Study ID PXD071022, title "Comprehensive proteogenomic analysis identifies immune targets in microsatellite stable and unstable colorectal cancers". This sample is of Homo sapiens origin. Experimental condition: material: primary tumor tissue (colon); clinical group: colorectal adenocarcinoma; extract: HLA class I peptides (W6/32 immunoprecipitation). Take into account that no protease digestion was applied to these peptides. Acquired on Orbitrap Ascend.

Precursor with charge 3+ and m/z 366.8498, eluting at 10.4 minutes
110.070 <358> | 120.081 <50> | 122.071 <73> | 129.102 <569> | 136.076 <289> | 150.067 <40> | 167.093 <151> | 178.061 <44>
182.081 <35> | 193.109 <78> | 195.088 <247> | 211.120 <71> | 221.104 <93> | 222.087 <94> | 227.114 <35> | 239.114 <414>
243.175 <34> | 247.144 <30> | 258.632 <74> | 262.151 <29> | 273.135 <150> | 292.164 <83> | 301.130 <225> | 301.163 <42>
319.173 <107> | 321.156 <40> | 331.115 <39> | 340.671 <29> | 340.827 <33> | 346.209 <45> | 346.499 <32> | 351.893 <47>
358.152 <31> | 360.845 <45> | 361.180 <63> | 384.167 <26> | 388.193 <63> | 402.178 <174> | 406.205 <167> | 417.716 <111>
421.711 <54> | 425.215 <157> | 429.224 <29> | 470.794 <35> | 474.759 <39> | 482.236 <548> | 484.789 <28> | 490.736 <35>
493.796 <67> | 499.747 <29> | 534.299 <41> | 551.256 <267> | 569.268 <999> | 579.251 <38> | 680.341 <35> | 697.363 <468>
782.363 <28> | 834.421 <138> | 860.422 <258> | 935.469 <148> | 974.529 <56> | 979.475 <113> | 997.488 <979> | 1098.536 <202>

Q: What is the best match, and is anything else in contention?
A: THYKSGSRY [0.99]

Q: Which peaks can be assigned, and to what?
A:
y1+: 182.08
y3+: 425.22
y4+: 482.24
y5+: 569.27
y6+: 697.36
y7+: 860.42
y8+: 997.49
b2+: 239.11
b3+: 402.18
y2-NH3+: 321.16
y5-H2O+: 551.26
y6-NH3+: 680.34
y6-NH3++: 340.67
y7-H2O++: 421.71
y8-H2O+: 979.48
y8-NH3++: 490.74
b2-H2O+: 221.10
b3-H2O+: 384.17
a2+: 211.12
prec-H2O+++: 360.85
prec+: 1098.54
int HY-CO: 273.14
int YK: 292.16
int HY: 301.13
int GSR: 301.16
int SGSR: 388.19
int HYK: 429.22
imm. H: 110.07
imm. Y: 136.08

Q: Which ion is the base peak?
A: The peak at m/z 569.268 is y5+: the last 5 residues (SGSRY), charge 1+.

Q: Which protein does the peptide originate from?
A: Serine/arginine-rich splicing factor 10 (SRSF10, O75494), residues 215 to 223.

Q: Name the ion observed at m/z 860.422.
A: At m/z 860.422 the ion is y7+, which denotes the last 7 residues (YKSGSRY), charge 1+.

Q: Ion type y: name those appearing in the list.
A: y1, y3, y4, y5, y6, y7 and y8.